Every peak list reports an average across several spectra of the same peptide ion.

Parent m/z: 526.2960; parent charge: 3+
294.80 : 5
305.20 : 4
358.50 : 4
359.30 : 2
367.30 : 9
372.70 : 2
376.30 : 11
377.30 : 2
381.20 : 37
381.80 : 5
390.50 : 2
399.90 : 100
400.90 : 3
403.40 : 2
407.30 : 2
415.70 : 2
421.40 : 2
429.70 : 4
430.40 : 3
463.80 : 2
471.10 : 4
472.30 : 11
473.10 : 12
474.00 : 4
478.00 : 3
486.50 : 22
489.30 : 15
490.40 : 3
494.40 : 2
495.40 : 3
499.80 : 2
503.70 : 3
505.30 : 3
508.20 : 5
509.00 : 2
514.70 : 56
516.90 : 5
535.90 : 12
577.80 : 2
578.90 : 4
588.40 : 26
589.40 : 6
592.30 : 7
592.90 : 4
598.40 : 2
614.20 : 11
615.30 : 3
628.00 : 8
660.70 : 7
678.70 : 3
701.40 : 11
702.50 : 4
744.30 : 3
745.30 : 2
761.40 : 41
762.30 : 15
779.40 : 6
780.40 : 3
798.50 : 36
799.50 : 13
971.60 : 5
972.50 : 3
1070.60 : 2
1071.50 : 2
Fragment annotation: 305.20 (y_3 +TGK) | 376.30 (y_4 +A) | 489.30 (y_5 +L) | 588.40 (y_6 +V) | 701.40 (y_7 +I) | 798.50 (y_8 +P) | 399.90 (y_8 2+) | 473.10 (y_9 2+ +F) | 578.90 (y_11 2+ +PN) | 779.40 (b_6) | 495.40 (b_8 2+ +PI) | 472.30 (y_5-NH3) | 761.40 (b_6-H2O) | 486.50 (b_8-H2O 2+) | 535.90 (b_9-H2O 2+) | 377.30 (y_4 13C) | 490.40 (y_5 13C) | 589.40 (y_6 13C) | 702.50 (y_7 13C) | 762.30 (b_6-H2O 13C) | 780.40 (b_6 13C) | 799.50 (y_8 13C)
Proposed sequence: EKYPNFPIVLATGK, probability 99%
Mods: none | Matched intensity: 60% | Residues the ladder does not order: E1-Y3, P4-N5, T12-K14

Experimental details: Source organism: Schizosaccharomyces pombe. Method used for fragmentation: CID. Fragment masses are of low resolution, good to about 0.5 m/z.